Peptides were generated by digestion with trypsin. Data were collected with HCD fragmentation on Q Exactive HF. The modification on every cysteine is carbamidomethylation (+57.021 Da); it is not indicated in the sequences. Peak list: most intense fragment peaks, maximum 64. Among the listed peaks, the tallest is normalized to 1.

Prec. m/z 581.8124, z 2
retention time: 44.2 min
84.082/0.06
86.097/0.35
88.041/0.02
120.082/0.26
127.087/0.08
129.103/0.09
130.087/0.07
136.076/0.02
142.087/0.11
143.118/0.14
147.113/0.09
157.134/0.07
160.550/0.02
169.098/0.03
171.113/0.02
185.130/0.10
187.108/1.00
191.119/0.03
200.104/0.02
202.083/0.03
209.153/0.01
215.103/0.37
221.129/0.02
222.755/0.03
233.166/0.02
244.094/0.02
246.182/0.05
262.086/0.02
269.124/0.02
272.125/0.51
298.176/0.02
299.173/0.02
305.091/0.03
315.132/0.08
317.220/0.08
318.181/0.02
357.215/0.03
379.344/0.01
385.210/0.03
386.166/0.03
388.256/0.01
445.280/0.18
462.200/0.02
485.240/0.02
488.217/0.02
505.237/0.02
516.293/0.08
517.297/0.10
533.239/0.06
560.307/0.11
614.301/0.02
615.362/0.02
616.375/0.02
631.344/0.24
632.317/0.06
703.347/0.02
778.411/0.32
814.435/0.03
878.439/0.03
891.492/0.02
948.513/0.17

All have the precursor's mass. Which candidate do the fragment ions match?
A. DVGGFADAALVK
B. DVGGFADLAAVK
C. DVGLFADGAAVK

The answer is C. Matched b and y ions by option: 7 for A, 9 for B and 13 for C.

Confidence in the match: confident, 99%
Assignments: 84.08 is immonium K-NH3, 86.10 is immonium L/I, 88.04 is a1, 120.08 is immonium F, 129.10 is y1-H2O, 130.09 is y1-NH3, 143.12 is int. GL-CO, 147.11 is y1, 171.11 is int. GL, 187.11 is a2, 200.10 is int. GAA, 215.10 is b2, 244.09 is int. ADG, 246.18 is y2, 272.13 is b3, 299.17 is int. GAAV, 315.13 is int. ADGA, 317.22 is y3, 318.18 is int. GLF, 357.22 is a4, 385.21 is b4, 388.26 is y4, 445.28 is y5, 560.31 is y6, 631.34 is y7, 778.41 is y8, 891.49 is y9, 948.51 is y10